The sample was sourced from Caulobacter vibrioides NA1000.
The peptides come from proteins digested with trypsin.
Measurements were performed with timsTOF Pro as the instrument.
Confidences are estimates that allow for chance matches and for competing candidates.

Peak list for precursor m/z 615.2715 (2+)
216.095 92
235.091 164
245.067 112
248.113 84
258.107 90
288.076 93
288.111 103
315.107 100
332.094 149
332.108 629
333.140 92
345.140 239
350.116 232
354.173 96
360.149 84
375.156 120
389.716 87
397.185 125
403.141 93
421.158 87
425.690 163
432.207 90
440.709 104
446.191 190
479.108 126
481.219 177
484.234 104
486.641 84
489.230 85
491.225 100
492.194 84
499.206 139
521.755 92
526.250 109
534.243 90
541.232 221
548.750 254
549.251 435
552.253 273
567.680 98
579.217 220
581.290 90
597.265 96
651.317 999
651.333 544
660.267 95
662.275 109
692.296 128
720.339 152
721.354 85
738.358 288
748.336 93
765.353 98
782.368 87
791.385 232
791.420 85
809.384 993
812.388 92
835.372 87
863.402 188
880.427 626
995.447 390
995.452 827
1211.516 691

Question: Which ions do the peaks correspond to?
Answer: y2 235.091 | y3 350.116 | y4 421.158 | y5 492.194 | y6 579.217 | b5 481.219 | b6 552.253 | b7 651.317 | b8 738.358 | b9 809.384 | b10 880.427 | b10 2+ 440.709 | b11 995.452 | b12 2+ 548.750 | y3-H2O 332.108 | y4-H2O 403.141 | b3-H2O 248.113 | b6-H2O 534.243 | b8-H2O 720.339 | b9-H2O 791.385 | b10-NH3 863.402 | b10-NH3 2+ 432.207 | b11-H2O 2+ 489.230 | int(AAD) 258.107 | int(SAAD) 345.140

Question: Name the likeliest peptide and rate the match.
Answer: GAHSQAVSAADTD 99%

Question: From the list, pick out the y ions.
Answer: y2, y3, y4, y5 and y6.

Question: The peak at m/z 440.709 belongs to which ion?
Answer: The identity of the m/z 440.709 peak is b10 2+: the first 10 residues (GAHSQAVSAA), charge 2+.

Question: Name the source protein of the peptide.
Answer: Cytochrome bo(3) ubiquinol oxidase subunit 3 (qoxC, A0A0H3C8B9), residues 2 to 14.

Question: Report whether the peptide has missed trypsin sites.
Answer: No, none.